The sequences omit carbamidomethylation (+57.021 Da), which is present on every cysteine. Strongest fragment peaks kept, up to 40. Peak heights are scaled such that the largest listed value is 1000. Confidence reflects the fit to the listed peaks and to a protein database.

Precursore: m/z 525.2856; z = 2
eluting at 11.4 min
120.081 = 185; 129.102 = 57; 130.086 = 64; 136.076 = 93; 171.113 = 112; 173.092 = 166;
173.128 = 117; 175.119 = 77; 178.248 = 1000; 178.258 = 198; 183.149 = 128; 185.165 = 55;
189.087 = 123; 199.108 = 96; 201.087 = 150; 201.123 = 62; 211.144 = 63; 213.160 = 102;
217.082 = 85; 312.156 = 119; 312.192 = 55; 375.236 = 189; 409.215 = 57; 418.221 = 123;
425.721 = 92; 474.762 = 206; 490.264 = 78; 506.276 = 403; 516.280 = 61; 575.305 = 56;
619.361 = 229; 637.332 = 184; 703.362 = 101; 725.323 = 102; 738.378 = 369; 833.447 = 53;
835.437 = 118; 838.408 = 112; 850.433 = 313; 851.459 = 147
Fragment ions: 120.08 imm. F, 175.12 y1, 312.19 b3, 409.22 y7-H2O^2+, 418.22 y7^2+, 474.76 y8^2+, 516.28 parent-H2O^2+, 738.38 y6, 835.44 y7
Sequences that fit:
#1 TIPVTFESR, probability 0.95
Mods: none; Cleavages seen: 4 of 8; Protein: Heat shock protein beta-1 (HSPB1, P04792); Protein's organism: Homo sapiens; Precursor neutral mass: 1048.557 Da; Order not shown by the fragments: V4-S8

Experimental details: The analysed material came from Homo sapiens. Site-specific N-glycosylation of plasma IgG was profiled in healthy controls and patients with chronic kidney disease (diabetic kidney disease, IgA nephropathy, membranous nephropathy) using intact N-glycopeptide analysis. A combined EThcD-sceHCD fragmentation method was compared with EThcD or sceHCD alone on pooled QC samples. Digestion was done with trypsin. The measurements used Orbitrap Fusion Lumos as the mass spectrometer and HCD for fragmentation.